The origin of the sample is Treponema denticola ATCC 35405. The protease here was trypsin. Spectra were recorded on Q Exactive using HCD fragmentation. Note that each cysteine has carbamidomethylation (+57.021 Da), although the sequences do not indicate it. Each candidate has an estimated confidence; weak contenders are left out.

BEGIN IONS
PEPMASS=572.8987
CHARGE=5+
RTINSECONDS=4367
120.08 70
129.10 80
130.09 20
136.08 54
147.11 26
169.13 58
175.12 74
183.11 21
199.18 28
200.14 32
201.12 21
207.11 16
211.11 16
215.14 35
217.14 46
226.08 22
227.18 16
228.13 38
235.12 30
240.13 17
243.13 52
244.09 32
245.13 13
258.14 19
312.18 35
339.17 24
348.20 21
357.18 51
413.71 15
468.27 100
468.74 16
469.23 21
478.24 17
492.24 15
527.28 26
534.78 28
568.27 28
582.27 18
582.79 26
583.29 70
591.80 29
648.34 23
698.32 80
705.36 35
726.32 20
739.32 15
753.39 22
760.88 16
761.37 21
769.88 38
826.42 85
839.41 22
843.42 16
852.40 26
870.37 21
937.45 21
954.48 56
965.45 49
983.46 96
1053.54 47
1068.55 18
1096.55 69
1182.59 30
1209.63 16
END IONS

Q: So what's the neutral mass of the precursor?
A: Computed: 2859.457 Da. Method: (m/z − 1.00728) × 5.

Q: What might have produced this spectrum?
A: IMEAHSGLSGLIIENLEVQKDDGVHR (confidence 99%)

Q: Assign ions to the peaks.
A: 468.27 = y4; 983.46 = b10; 826.42 = y7; 698.32 = y6; 175.12 = y1; 583.29 = y5; 1096.55 = b11; 954.48 = y8; 243.13 = int. IE; 357.18 = int. IEN; 965.45 = b10-H2O; 1053.54 = y9; 217.14 = a2; 228.13 = int. NL; 769.88 = y13++; 215.14 = int. IE-CO; 705.36 = y12++; 312.18 = y2; 200.14 = int. NL-CO; 244.09 = int. EN; 1182.59 = y10; 591.80 = y10++; 199.18 = int. LI-CO; 582.79 = y10-H2O++; 527.28 = y9++; 339.17 = int. IEN-H2O; 648.34 = y11++; 839.41 = b8; 226.08 = int. EN-H2O; 761.37 = y13-NH3++; 183.11 = int. LS-H2O; 937.45 = y8-NH3; 201.12 = int. LS; 469.23 = y8-NH3++; 726.32 = b7; 258.14 = int. SGL; 582.27 = b5; 1068.55 = a11; 240.13 = int. SGL-H2O; 760.88 = y13-H2O++; 1209.63 = b12; 468.74 = y8-H2O++; 227.18 = int. LI; 492.24 = b10++; 413.71 = y7++; 245.13 = b2

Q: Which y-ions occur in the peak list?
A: y1, y2, y4, y5, y6, y7, y8, y9, y10, y11, y12 and y13.

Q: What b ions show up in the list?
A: b2, b5, b7, b8, b10, b11 and b12.